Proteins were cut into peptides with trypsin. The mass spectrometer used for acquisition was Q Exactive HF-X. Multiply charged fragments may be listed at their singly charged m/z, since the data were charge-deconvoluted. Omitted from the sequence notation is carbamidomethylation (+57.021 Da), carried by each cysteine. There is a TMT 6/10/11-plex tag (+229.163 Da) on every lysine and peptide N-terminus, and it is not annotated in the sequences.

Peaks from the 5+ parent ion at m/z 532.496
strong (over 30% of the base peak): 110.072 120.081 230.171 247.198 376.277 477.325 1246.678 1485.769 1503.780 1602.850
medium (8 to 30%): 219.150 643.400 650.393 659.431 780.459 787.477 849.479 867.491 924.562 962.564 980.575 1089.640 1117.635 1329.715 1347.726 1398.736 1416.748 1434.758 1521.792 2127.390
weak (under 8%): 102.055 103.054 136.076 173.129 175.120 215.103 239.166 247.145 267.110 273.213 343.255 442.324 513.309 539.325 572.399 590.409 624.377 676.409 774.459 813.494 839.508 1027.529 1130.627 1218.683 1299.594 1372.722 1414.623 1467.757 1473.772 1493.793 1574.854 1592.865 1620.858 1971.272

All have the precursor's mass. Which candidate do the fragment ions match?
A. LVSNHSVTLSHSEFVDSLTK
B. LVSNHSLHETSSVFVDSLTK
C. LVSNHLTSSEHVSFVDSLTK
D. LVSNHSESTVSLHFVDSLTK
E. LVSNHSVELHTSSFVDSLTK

Option B. Matched b and y ions stand at 10 for A, 16 for B, 10 for C, 10 for D and 10 for E.

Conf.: 99%
Labelled peaks:
| m/z | ion |
|---|---|
| 120.081 | imm(F) |
| 477.325 | y2 |
| 1503.780 | b12-H2O |
| 376.277 | y1 |
| 1246.678 | b9 |
| 110.072 | imm(H) |
| 1602.850 | b13-H2O |
| 230.171 | intact tag |
| 1347.726 | b10 |
| 1117.635 | b8 |
| 1416.748 | b11-H2O |
| 1089.640 | a8 |
| 867.491 | b6 |
| 219.150 | int. VF-CO |
| 1521.792 | b12 |
| 980.575 | b7 |
| 1329.715 | b10-H2O |
| 659.431 | y4-H2O |
| 1434.758 | b11 |
| 780.459 | b5 |
| 962.564 | b7-H2O |
| 849.479 | b6-H2O |
| 643.400 | b4 |
| 1592.865 | a13 |
| 1218.683 | a9 |
| 590.409 | y3 |
| 343.255 | b1 |
| 247.145 | int. VF |
| 102.055 | imm(E) |
| 774.459 | y5-H2O |
| 1493.793 | a12 |
| 239.166 | y2^2 |
| 1620.858 | b13 |
| 442.324 | b2 |
| 215.103 | int. VD |
| 267.110 | int. HE |
| 572.399 | y3-H2O |